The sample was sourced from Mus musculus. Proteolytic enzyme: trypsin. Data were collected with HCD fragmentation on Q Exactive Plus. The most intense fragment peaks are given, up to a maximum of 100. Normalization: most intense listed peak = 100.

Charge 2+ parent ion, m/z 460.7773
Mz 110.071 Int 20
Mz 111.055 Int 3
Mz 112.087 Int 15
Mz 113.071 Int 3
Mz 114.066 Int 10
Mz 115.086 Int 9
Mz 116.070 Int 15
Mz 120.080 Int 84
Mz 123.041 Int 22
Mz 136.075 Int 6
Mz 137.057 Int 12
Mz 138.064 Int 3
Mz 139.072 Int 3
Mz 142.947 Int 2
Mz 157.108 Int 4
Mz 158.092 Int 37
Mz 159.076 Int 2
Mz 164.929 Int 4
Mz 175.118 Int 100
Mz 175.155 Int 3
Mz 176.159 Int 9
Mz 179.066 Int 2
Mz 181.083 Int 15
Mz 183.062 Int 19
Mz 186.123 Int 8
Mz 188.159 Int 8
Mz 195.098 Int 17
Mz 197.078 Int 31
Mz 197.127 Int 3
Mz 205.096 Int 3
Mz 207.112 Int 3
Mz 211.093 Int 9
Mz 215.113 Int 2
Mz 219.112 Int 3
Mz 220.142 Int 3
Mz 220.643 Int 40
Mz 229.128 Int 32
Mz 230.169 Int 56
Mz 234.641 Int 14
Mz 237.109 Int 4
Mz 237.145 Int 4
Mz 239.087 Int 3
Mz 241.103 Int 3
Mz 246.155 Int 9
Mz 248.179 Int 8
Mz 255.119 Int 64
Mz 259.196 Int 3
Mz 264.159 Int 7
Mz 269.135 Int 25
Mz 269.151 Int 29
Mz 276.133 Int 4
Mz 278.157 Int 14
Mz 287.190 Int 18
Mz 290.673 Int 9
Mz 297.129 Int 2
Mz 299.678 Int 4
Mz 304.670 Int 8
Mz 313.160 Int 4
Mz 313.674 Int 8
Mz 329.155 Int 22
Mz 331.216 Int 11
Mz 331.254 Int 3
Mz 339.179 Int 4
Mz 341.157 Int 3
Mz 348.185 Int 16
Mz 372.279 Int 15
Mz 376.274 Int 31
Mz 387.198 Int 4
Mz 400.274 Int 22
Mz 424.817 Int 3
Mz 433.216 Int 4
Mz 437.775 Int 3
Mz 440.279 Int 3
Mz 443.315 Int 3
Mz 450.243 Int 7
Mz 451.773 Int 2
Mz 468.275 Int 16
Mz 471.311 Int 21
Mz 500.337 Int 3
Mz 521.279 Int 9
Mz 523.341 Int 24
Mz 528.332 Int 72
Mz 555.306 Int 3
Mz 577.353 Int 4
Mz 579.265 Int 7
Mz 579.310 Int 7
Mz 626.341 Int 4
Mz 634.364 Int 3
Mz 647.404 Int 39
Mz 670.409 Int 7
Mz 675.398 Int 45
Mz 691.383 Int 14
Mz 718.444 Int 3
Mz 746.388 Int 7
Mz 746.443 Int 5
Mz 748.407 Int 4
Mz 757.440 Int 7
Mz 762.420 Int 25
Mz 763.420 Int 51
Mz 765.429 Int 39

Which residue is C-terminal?
Arginine, i.e. R.

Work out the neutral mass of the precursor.
919.540 Da, where the mass equals 2 times (m/z − 1.00728).

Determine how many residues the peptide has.
Residues: 7.

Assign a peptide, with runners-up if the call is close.
[TMT6plex]-GLAGFAR (prob. 98%)

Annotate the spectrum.
175.118 [y1] | 120.080 [imm F] | 528.332 [b4] | 230.169 [whole tag] | 675.398 [b5] | 647.404 [a5] | 158.092 [y1-NH3] | 229.128 [y2-NH3] | 400.274 [b2] | 471.311 [b3] | 287.190 [b1] | 112.087 [imm R-NH3] | 372.279 [a2] | 521.279 [y5] | 246.155 [y2] | 450.243 [y4] | 746.443 [b6] | 276.133 [internal-AGF] | 433.216 [y4-NH3] | 157.108 [y1-H2O] | 634.364 [y6] | 259.196 [a1] | 500.337 [a4] | 443.315 [a3] | 718.444 [a6] | 451.773 [p-H2O++]

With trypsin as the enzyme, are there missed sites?
No site was missed.

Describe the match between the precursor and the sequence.
Calculation gives m/z 460.7794, hence an error of -4.6 ppm.

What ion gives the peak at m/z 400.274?
The ion at m/z 400.274 is b2, corresponding to the first 2 residues (GL), charge 1+.